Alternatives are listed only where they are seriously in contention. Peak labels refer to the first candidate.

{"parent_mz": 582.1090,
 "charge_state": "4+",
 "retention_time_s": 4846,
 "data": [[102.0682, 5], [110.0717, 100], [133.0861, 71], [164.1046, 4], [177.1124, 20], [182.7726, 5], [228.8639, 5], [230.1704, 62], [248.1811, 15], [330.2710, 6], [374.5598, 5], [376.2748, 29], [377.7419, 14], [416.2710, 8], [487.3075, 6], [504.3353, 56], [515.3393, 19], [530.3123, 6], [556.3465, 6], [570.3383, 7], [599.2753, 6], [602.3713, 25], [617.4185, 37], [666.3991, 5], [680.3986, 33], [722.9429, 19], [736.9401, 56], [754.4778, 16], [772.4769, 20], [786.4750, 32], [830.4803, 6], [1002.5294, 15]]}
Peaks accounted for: {"376.2748": "y1+ +K(+229.16)", "504.3353": "y2+ +Q", "617.4185": "y3+ +I", "754.4778": "y4+ +H", "377.7419": "y4++", "416.2710": "b2+ +(+229.16)-SV", "515.3393": "b3+ +V", "602.3713": "b4+ +S", "830.4803": "b6+ +LD", "1002.5294": "b8+ +GD", "680.3986": "b9++ +K(+229.16)", "736.9401": "b10++ +L", "786.4750": "b11++ +V", "570.3383": "b12+++ +H", "487.3075": "y2-NH3+", "530.3123": "internal GDK(+229.16)", "110.0717": "imm(H)", "230.1704": "cleaved tag"}
Proposed peptide: (+229.16)-SVVSLDGDK(+229.16)LVHIQK(+229.16) (0.99)
Monoisotopic mass: 2324.4036 Da; Mass error: +1.4 ppm; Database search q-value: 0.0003; Protein's organism: Homo sapiens; Order not shown by the fragments: S1-V2, L5-D6, G7-D8

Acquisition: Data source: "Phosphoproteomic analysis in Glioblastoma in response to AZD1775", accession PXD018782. Source organism: Homo sapiens. The digestion used trypsin. Acquired with HCD fragmentation.